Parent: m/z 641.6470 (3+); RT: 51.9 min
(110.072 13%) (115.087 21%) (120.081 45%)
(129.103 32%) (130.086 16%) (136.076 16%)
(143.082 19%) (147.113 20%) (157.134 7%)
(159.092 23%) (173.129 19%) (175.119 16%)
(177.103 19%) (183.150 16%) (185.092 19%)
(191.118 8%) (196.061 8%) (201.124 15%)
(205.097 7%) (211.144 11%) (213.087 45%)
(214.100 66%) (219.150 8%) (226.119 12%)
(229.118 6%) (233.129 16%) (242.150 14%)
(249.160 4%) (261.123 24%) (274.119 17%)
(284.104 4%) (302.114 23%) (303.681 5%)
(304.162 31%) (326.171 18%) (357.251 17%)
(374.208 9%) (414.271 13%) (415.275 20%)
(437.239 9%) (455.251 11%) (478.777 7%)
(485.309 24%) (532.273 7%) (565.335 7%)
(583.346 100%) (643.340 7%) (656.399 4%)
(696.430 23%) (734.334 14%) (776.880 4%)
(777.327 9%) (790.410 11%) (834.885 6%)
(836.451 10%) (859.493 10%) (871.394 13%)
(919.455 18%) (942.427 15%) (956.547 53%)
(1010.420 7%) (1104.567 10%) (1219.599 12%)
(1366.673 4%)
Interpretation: AAIDWFDGKEFS(+27.99)GNPIK - 0.85; another sequence or form - 0.15
Mods: formylation on S12 | Molecular formula: C89H127N21O27 | Calculated monoisotopic mass: 1921.9210 Da | Explained intensity: 23% | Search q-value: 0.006 | Order not shown by the fragments: I3-D4, G8-K9, S12-N14, P15-I16
Annotated peaks: [(115.087, "a2+"), (120.081, "immonium F"), (129.103, "y1-H2O+"), (130.086, "y1-NH3+"), (143.082, "b2+"), (147.113, "y1+"), (159.092, "immonium W"), (357.251, "y3+"), (643.340, "y6+"), (776.880, "y13++"), (790.410, "y7+"), (919.455, "y8+"), (1104.567, "y10+"), (1219.599, "y11+"), (1366.673, "y12+")]

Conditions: Recorded for this sample: material: SDS-PAGE gel band of immunoprecipitate; treatment: immunoprecipitation with monoclonal antibody; extract: antibody pull-down, in-gel digest. Proteolysis was carried out with trypsin. For these spectra the fragmentation method was HCD.